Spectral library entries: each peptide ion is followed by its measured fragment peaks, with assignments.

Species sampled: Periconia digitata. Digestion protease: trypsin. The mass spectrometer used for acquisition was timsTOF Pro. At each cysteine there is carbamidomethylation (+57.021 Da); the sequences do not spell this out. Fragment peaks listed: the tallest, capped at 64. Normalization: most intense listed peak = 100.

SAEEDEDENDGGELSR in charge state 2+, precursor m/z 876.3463
<peaks>
375.231 (1.0) = y3,
514.173 (1.0) = b5-H2O,
532.186 (3.0) = b5,
618.319 (1.6) = y6,
643.215 (1.5) = b6-H2O,
661.226 (4.6) = b6,
734.344 (1.0),
776.252 (2.2) = b7,
778.242 (1.5),
797.809 (1.0),
824.297 (1.3),
824.803 (3.6),
847.382 (3.3) = y8,
887.274 (1.1) = b8-H2O,
905.293 (4.1) = b8,
976.426 (3.2) = y9,
1091.455 (4.8) = y10,
1134.373 (2.4) = b10,
1220.503 (1.7) = y11,
1335.532 (2.2) = y12,
1464.595 (6.3),
1490.537 (1.9) = b14,
1593.607 (3.8) = y14,
1733.661 (14.3),
1750.884 (1.8),
1751.674 (100.0) = precursor,
1753.070 (1.2)
</peaks>
Est. probability: 99%

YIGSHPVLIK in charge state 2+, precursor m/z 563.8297
<peaks>
170.999 (1.5),
234.093 (1.6),
249.175 (6.7),
367.217 (1.8),
374.276 (1.3),
383.223 (1.5),
393.210 (4.1),
396.197 (2.7),
413.218 (1.4),
423.284 (3.5),
425.755 (12.4) = y8(2+),
448.272 (1.4),
461.190 (1.5),
469.212 (3.5),
473.299 (2.8) = y9-H2O(2+),
476.783 (2.9),
478.202 (6.1),
483.302 (1.2),
492.253 (1.4),
493.756 (1.5),
513.235 (1.2),
530.259 (2.4),
540.248 (1.7) = b5-H2O,
542.223 (2.2),
542.322 (3.1),
546.305 (2.6),
546.786 (5.3),
555.826 (2.7),
558.264 (3.3) = b5,
565.926 (1.9),
567.360 (1.4),
569.397 (18.8) = y5,
571.374 (1.7),
573.306 (2.1),
586.362 (2.5),
591.315 (5.6),
656.331 (1.3),
672.348 (1.5),
676.404 (2.8),
685.436 (2.1),
688.434 (6.6),
704.402 (9.9),
706.452 (11.5) = y6,
715.388 (3.0),
726.387 (3.5) = a7,
734.405 (1.9),
737.345 (1.9),
754.385 (1.5) = b7,
758.390 (1.8),
784.369 (1.4),
793.486 (8.9) = y7,
842.386 (4.5),
850.509 (100.0) = y8,
851.502 (10.9),
855.374 (1.4),
856.713 (1.2),
867.462 (7.3) = b8,
884.390 (2.4),
953.564 (4.0),
963.593 (27.5) = y9,
979.232 (2.0),
980.552 (11.5) = b9,
999.563 (2.7),
1126.646 (93.1) = precursor
</peaks>
Est. probability: 99%

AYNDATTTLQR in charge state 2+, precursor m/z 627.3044
<peaks>
290.080 (2.2),
301.108 (3.8),
303.177 (2.7) = y2,
349.149 (6.1) = b3,
393.138 (3.9) = int(YND),
416.263 (4.4) = y3,
419.159 (2.5),
444.725 (2.9) = y8-NH3(2+),
447.145 (5.0) = b4-NH3,
464.179 (7.4) = b4,
471.202 (3.2),
472.176 (3.2),
481.231 (8.8),
490.189 (3.6),
493.210 (2.5),
502.244 (4.4),
512.221 (2.3),
517.305 (14.2) = y4,
518.184 (6.2) = b5-NH3,
535.214 (5.1) = b5,
541.268 (3.3),
582.776 (3.0) = y10-H2O(2+),
591.232 (3.0),
609.790 (11.0),
617.772 (2.9),
618.349 (39.1) = y5,
618.791 (6.0) = precursor-NH3(2+),
619.302 (19.0),
630.339 (3.0),
636.246 (4.6),
638.269 (2.3),
681.288 (3.8),
683.370 (4.2),
685.256 (3.0),
701.382 (4.6) = y6-H2O,
702.264 (6.8),
703.375 (3.0),
719.290 (3.1) = b7-H2O,
719.399 (100.0) = y6,
772.406 (13.0),
790.437 (52.1) = y7,
810.386 (2.3),
838.353 (2.8) = b8,
887.432 (4.9),
897.446 (3.3),
905.466 (40.3) = y8,
908.449 (2.9),
910.440 (2.8),
915.434 (5.6),
940.469 (2.5),
966.442 (4.5),
969.462 (6.0),
1001.503 (12.8) = y9-H2O,
1002.505 (17.1),
1019.504 (74.0) = y9,
1030.474 (4.8),
1062.467 (2.8) = b10-NH3,
1093.491 (3.6),
1096.545 (4.3),
1099.561 (4.9),
1104.514 (2.4),
1252.614 (92.8),
1254.613 (18.1),
1257.538 (3.2)
</peaks>
Est. probability: 99%